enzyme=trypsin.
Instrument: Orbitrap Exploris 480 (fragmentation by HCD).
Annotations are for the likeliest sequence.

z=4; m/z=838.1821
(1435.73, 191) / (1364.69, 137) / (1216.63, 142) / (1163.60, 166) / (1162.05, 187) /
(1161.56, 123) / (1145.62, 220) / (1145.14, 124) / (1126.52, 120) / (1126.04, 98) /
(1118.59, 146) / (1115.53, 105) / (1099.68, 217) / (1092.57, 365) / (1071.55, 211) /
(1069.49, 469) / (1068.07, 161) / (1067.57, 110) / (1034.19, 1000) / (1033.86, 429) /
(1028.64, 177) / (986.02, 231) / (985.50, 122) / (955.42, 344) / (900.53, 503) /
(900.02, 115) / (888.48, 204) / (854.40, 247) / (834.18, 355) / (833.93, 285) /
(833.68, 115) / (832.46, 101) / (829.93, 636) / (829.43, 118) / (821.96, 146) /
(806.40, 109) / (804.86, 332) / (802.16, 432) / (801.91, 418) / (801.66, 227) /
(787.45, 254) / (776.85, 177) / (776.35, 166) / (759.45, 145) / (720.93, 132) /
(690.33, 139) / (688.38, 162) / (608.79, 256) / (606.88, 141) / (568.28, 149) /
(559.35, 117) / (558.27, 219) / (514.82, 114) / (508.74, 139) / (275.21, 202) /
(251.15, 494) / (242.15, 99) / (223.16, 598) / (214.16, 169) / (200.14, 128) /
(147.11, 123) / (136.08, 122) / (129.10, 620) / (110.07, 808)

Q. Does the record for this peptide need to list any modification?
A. None.

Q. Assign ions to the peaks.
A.
y1+ +K	147.11
y2+ +K	275.21
y5+ +EFH	688.38
y6+ +V	787.45
y7+ +L	900.53
y8+ +K	1028.64
y8++	514.82
y9+ +A	1099.68
y10++ +I	606.88
y12++ +ID	720.93
y14++ +SD	821.96
y16++ +GV	900.02
y18++ +GD	986.02
y19++ +Y	1067.57
y27+++	1033.86
y28+++ +I	1071.55
b2+ +HI	251.15
b8++	508.74
b9+ +V	1115.53
b9++	558.27
b10++ +T	608.79
b11++ +Y	690.33
b13++ +GD	776.35
b14++ +G	804.86
b15++ +V	854.40
b17++ +SD	955.42
b19++ +ID	1069.49
b20++ +I	1126.04
b21++ +A	1161.56
y1-H2O+	129.10
a2+	223.16
precursor-H2O++++	833.68
precursor-NH3++++	833.93
int AK	200.14
imm. H	110.07
imm. Y	136.08
b13++ isotope	776.85
precursor-NH3++++ isotope	834.18
y27+++ isotope	1034.19
y19++ isotope	1068.07

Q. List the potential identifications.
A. HIDTDRFMVTYGDGVSDIDIAKLVEFHKK, secure
Looks chimeric with: QIASNAGFEGSIVVER (2+), giving b2+ 242.15, y8+ 888.48, y10+ 1092.57, y13+ 1364.69, y14+ 1435.73